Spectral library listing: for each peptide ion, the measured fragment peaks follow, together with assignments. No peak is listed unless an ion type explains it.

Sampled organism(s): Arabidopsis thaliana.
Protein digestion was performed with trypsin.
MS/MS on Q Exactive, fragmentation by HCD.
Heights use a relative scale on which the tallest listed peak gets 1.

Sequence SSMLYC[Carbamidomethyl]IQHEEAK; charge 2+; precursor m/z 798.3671
104.053|1.000 [immonium M]
110.071|0.452 [immonium H]
129.102|0.727 [y1-18]
130.086|0.305 [y1-17]
136.076|0.529 [immonium Y]
147.077|0.157 [a2]
147.113|0.444 [y1]
175.072|0.165 [b2]
201.125|0.144 [y2-17]
218.151|0.172 [y2]
288.101|0.841 [b3-18]
306.114|0.417 [b3]
613.298|0.442 [y5]
854.445|0.407 [y7]
1014.472|0.379 [y8]
1177.532|0.434 [y9]
Match confidence: 99%